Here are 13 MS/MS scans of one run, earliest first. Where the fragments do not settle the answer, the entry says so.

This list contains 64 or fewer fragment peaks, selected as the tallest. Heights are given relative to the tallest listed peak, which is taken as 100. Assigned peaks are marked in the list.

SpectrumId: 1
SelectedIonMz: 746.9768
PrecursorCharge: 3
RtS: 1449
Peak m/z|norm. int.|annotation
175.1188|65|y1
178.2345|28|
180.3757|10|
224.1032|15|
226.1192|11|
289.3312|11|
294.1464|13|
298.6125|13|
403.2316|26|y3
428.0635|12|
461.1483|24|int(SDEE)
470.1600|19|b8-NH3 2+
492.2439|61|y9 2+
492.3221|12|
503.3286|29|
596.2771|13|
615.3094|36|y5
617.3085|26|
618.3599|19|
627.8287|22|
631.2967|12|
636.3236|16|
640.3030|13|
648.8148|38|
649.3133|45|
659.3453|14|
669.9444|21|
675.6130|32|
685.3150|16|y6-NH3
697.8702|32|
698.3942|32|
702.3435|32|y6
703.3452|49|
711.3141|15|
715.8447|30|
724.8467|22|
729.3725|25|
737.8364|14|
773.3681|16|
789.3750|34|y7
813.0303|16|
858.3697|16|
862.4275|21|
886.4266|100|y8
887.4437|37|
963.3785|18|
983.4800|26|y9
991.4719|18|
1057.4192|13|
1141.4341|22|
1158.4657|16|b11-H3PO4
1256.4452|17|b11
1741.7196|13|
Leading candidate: T[Phospho]EARSSDEENGPPSSPDLDR
Reliability: tentative
Also possible: TEARSS[Phospho]DEENGPPSSPDLDR (doubtful); TEARS[Phospho]SDEENGPPSSPDLDR (doubtful)
Same sequence; the site is what is uncertain.
Protein: Proline-rich AKT1 substrate 1 (Akt1s1, Q9D1F4)

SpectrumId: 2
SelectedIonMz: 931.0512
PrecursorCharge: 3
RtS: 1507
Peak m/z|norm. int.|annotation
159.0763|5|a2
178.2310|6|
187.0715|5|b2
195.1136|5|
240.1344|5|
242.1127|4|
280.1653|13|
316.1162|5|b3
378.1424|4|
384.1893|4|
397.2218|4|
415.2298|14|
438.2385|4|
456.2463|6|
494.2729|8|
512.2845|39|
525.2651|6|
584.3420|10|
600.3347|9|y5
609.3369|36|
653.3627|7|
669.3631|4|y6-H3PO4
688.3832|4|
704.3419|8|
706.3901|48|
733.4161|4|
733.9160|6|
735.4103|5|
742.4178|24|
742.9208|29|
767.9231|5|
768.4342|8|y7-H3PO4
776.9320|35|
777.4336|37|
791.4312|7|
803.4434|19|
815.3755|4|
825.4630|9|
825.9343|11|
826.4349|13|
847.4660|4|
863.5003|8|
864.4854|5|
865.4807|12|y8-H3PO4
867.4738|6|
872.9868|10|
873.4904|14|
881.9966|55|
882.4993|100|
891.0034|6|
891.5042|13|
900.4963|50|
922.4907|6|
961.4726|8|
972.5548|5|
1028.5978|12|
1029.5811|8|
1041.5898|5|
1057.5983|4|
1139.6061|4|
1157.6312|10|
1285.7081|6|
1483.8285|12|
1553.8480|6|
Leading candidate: DAEAGGSQSQTPGSTASS[Phospho]EPVS[Phospho]PVQEK
Reliability: doubtful
Also possible: DAEAGGSQSQTPGSTAS[Phospho]SEPVS[Phospho]PVQEK (doubtful); DAEAGGSQSQT[Phospho]PGSTASSEPVS[Phospho]PVQEK (doubtful)
Same sequence; the site is what is uncertain.

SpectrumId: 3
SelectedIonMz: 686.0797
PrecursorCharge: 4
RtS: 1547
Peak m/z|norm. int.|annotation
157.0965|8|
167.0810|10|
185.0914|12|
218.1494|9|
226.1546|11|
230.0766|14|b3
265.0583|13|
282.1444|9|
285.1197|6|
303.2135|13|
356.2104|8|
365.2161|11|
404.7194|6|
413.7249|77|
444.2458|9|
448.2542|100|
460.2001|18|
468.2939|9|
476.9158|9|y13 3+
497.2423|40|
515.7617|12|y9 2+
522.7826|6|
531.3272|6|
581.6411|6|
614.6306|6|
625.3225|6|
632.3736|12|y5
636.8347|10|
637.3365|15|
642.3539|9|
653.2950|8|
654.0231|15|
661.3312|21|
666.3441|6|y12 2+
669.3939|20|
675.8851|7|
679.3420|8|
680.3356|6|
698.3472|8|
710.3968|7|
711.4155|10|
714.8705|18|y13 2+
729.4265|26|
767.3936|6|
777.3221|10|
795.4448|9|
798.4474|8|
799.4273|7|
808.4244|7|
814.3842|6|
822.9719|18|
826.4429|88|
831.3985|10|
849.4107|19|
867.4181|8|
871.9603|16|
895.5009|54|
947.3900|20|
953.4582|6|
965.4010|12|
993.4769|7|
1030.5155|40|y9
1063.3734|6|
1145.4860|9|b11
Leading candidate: GGDMSEEKPVDPAPTTVPDGENKKDK
Reliability: tentative
Also possible: n/a

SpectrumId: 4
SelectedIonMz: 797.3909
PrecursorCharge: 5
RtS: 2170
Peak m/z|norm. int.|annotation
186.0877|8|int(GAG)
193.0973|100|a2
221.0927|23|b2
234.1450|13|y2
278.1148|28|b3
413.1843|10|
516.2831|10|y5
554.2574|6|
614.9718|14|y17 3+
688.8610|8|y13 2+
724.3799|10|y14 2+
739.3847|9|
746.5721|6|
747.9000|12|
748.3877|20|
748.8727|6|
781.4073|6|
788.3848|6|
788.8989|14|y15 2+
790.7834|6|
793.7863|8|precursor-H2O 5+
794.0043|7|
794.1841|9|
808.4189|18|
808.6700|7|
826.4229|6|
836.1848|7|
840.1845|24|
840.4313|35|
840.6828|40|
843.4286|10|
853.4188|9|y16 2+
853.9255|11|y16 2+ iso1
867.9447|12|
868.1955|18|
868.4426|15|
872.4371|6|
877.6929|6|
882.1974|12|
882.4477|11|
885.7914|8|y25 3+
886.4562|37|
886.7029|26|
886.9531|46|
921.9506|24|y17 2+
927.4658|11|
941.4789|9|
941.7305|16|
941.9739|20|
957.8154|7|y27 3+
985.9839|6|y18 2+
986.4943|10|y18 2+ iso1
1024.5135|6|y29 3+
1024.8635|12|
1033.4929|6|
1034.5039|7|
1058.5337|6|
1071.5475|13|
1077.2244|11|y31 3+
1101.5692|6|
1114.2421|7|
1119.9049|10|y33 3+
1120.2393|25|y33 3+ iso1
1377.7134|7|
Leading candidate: GYGYGQGAGTLSTDKGESLGIKHEEAPGHRPTTNPNASK
Reliability: fairly confident
Also possible: n/a
Mods: none; Protein: Cysteine and glycine-rich protein 1 (Csrp1, P97315)

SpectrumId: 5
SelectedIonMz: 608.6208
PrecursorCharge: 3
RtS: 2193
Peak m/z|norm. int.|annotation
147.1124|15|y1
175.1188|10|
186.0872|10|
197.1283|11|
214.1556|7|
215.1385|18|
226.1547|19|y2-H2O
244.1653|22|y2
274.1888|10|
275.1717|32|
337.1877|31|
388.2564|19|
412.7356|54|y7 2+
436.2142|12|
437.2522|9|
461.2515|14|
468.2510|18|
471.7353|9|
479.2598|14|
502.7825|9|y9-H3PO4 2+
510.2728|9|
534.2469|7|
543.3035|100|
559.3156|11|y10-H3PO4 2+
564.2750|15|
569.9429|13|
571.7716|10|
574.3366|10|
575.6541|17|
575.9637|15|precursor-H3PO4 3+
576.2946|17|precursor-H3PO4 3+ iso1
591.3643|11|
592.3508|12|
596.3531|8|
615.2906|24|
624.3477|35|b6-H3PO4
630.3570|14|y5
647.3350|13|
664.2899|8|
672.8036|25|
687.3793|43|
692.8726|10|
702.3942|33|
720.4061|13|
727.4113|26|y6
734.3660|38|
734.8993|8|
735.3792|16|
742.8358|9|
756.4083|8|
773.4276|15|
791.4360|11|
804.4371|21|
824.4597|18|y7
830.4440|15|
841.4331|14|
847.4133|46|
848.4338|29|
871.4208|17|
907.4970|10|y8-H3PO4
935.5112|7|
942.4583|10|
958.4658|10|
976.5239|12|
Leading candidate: S[Phospho]RTPSLPT[Phospho]PPTREPK
Reliability: tentative
Also possible: SRTPS[Phospho]LPT[Phospho]PPTREPK (doubtful); SRT[Phospho]PSLPT[Phospho]PPTREPK (doubtful)
Same sequence; the site is what is uncertain.
Protein: Microtubule-associated protein tau (Mapt, P10637)
Probable co-eluting peptide: EIVHIQAGQC[Carbamidomethyl]GNQIGAK/3 at m/z 608.31, with y3 275.1717, y4 388.2564, b4 479.2598, y7 687.3793, b6 720.4061, b7 791.4360, y8 847.4133, b9 976.5239

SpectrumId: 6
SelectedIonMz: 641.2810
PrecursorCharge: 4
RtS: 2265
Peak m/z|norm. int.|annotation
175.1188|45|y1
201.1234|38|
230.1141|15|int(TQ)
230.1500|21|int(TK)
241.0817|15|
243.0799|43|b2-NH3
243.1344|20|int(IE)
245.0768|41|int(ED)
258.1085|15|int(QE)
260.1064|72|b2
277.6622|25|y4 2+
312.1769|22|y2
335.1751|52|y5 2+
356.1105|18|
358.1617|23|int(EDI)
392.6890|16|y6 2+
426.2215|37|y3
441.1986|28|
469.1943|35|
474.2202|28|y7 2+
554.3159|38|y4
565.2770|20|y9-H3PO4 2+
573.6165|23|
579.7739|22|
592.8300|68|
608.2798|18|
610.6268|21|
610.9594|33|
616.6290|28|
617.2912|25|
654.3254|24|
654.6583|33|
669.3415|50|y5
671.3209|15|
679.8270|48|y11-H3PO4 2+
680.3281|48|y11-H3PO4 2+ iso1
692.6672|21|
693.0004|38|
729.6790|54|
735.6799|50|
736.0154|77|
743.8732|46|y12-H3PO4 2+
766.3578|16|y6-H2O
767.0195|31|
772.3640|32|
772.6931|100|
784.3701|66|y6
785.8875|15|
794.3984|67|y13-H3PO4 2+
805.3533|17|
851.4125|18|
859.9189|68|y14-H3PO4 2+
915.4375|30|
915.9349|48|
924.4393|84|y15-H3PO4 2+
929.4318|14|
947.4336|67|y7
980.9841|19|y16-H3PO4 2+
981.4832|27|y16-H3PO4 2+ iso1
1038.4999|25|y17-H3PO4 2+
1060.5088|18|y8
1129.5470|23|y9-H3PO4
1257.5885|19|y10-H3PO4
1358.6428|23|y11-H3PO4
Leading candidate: MQEDIEMTKTQS[Phospho]IYDDKNHR
Reliability: fairly confident
Also possible: n/a
Mods: phosphorylation on S12

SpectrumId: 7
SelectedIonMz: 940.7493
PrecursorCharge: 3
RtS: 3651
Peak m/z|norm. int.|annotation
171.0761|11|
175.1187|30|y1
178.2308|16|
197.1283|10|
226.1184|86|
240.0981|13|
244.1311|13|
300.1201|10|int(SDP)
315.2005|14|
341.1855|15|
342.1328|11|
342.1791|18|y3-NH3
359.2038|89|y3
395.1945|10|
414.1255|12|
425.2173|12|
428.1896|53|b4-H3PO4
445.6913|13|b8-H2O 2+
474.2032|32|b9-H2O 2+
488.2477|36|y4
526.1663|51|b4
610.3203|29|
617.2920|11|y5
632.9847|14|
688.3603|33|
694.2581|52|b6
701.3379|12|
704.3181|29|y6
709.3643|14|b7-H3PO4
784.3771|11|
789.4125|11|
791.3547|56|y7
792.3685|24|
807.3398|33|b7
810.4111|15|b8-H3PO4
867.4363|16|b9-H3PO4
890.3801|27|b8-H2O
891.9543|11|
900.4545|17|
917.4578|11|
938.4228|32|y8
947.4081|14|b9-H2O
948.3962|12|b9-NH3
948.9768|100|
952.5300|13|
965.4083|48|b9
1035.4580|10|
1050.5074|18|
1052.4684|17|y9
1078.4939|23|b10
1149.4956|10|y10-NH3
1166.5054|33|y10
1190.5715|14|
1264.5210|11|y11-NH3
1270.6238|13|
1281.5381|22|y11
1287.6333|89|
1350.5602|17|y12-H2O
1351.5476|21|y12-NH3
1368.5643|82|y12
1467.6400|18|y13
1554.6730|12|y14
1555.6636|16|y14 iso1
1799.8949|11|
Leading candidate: RS[Phospho]SDPALTGLSTSVSDNNFSSEEPSR
Reliability: tentative
Also possible: RSS[Phospho]DPALTGLSTSVSDNNFSSEEPSR (tentative)
Same sequence; the site is what is uncertain.
Protein: Partitioning defective 3 homolog (Pard3, Q99NH2)

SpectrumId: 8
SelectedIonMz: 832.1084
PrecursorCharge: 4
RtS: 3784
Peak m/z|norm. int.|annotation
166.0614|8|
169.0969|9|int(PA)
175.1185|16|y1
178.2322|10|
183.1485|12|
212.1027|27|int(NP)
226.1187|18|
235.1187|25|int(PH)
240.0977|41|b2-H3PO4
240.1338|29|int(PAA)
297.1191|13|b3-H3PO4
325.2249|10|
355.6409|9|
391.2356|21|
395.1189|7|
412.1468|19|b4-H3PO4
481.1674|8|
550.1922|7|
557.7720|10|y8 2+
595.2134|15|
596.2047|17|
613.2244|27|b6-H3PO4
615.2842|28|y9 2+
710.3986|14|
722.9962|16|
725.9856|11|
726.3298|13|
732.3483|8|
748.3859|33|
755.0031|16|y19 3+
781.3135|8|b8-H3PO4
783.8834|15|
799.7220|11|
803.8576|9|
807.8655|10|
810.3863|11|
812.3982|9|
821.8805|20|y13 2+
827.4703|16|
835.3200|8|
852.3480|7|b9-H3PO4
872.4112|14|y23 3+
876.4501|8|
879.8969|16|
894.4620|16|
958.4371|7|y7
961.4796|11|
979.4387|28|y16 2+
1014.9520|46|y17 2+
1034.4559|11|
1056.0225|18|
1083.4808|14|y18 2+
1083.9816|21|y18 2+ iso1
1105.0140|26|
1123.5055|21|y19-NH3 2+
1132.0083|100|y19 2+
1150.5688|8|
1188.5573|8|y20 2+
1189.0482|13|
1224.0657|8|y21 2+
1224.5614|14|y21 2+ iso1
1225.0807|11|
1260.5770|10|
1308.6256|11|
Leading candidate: [Acetyl]-S[Phospho]QGDSNPAAIPHAAEDIQGDDRWMSQHNR
Reliability: confident
Also possible: n/a
Mods: acetylation on the N-terminus and phosphorylation on S1; Protein: Platelet-activating factor acetylhydrolase IB subunit alpha2 (Pafah1b2, Q61206)

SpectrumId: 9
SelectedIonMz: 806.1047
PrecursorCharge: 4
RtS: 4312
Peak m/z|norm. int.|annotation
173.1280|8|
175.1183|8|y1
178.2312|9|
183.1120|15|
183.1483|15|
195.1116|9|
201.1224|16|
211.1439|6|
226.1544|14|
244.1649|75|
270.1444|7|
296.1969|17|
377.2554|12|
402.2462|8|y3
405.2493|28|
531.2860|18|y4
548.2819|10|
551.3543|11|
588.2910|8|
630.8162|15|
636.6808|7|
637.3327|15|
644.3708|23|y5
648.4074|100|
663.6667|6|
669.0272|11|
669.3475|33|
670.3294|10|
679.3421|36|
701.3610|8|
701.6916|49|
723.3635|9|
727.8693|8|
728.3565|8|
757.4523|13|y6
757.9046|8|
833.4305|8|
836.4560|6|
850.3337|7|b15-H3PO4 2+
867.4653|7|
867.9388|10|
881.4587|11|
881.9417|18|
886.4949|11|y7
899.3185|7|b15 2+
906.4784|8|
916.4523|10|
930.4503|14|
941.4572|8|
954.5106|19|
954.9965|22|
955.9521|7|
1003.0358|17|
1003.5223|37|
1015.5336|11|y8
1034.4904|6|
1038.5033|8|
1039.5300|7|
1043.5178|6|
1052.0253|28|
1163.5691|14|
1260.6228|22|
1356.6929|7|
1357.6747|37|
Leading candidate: S[Phospho]VVNS[Phospho]PHHSTQSDTC[Carbamidomethyl]PLAQEEILEINR
Reliability: doubtful
Also possible: SVVNS[Phospho]PHHSTQS[Phospho]DTC[Carbamidomethyl]PLAQEEILEINR (doubtful); SVVNS[Phospho]PHHS[Phospho]TQSDTC[Carbamidomethyl]PLAQEEILEINR (doubtful); S[Phospho]VVNSPHHS[Phospho]TQSDTC[Carbamidomethyl]PLAQEEILEINR (doubtful)
Same sequence; the site is what is uncertain.

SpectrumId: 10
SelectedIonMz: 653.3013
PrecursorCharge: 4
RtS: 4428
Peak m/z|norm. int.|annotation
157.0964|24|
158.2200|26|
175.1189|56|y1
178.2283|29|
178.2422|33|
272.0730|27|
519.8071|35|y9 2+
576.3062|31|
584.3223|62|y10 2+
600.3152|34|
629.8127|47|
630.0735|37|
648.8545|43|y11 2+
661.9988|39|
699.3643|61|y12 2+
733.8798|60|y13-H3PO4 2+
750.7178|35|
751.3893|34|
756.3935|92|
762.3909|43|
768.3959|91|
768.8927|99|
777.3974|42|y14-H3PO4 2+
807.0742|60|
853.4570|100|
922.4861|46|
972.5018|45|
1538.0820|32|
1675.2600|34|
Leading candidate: GLLHGWS[Phospho]QSS[Phospho]TEEVPRDVVPTR
Reliability: tentative
Also possible: GLLHGWSQS[Phospho]S[Phospho]TEEVPRDVVPTR (doubtful); GLLHGWS[Phospho]QS[Phospho]STEEVPRDVVPTR (doubtful); GLLHGWS[Phospho]QSST[Phospho]EEVPRDVVPTR (doubtful)
Same sequence; the site is what is uncertain.
Protein: Sorbin and SH3 domain-containing protein 2 (Sorbs2, Q3UTJ2)

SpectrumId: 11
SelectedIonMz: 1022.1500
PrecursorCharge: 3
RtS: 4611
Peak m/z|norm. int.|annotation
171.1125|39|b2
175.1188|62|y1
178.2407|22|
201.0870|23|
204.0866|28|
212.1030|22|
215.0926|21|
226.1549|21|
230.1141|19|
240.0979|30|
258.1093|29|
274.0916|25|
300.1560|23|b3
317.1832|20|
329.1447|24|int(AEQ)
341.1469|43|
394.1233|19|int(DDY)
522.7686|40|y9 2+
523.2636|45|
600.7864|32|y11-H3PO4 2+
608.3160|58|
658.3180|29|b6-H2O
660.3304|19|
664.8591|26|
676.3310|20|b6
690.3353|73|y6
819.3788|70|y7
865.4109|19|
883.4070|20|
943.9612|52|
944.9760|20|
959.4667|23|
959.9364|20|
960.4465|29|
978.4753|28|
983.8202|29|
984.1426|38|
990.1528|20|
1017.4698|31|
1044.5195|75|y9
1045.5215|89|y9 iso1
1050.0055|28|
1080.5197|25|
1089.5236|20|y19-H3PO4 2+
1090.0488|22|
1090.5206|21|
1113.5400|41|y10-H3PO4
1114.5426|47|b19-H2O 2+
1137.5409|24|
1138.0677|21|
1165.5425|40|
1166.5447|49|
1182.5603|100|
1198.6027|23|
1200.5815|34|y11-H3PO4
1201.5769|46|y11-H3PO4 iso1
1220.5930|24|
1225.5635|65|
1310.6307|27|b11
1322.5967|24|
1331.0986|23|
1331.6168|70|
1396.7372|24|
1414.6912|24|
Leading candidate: VAEQTFIKDDYLETLSS[Phospho]PKEC[Carbamidomethyl]GLGQR
Reliability: fairly confident
Also possible: VAEQTFIKDDYLETLS[Phospho]SPKEC[Carbamidomethyl]GLGQR (doubtful)
Same sequence; the site is what is uncertain.
Mods: phosphorylation on S17 and carbamidomethylation on C21; Protein: SH3-containing GRB2-like protein 3-interacting protein 1 (Sgip1, Q8VD37)

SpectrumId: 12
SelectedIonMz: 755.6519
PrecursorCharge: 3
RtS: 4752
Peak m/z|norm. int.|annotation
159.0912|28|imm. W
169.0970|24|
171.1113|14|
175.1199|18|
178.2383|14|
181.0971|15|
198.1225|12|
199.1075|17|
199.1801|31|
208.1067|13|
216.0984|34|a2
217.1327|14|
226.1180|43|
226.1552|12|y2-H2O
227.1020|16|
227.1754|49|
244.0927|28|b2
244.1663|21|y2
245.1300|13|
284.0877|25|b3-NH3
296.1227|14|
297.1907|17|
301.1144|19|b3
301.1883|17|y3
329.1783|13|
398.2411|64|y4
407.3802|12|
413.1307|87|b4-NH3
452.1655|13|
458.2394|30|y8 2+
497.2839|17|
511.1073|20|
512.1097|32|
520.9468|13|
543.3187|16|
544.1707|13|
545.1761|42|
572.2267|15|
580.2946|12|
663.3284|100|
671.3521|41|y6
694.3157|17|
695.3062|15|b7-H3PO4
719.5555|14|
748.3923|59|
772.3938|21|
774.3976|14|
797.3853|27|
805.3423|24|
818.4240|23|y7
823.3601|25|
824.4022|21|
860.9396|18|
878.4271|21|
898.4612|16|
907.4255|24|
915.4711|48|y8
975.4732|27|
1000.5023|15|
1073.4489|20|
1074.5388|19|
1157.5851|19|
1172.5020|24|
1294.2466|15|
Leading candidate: DQGEPVS[Phospho]PSEDEPFSWPGPK
Reliability: leaning
Also possible: DQGEPVSPS[Phospho]EDEPFSWPGPK (doubtful)
Same sequence; the site is what is uncertain.
Protein: Rho GTPase-activating protein 21 (Arhgap21, Q6DFV3)

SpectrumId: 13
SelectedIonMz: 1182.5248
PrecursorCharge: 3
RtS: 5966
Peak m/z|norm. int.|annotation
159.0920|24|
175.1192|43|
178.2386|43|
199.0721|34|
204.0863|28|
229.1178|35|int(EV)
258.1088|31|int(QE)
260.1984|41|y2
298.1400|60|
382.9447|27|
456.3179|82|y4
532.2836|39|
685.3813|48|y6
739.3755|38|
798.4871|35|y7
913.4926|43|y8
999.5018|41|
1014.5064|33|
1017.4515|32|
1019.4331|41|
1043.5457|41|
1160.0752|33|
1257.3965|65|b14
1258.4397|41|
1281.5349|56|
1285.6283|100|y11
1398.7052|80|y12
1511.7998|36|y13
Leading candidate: TGGGGGAS[Phospho]GSDEDEVSEVESFILDQEDLDNPVLK
Reliability: doubtful
Also possible: TGGGGGASGS[Phospho]DEDEVSEVESFILDQEDLDNPVLK (doubtful); T[Phospho]GGGGGASGSDEDEVSEVESFILDQEDLDNPVLK (doubtful); TGGGGGASGSDEDEVS[Phospho]EVESFILDQEDLDNPVLK (doubtful)
Same sequence; the site is what is uncertain.

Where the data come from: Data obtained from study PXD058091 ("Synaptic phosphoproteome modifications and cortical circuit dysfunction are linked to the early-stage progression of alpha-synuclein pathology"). The origin of the sample is Mus musculus. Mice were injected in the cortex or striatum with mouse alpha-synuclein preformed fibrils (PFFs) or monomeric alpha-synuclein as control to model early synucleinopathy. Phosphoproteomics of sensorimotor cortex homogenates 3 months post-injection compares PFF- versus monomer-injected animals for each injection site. Conditions of this sample: strain: C57; material: sensorimotor cortex homogenate; treatment: alpha-synuclein preformed fibrils; time: 3 months post-injection; extract: phosphopeptide enrichment (PolyMAC). The proteins had been digested by trypsin. Fragmentation by HCD; spectra measured on Orbitrap Fusion Lumos.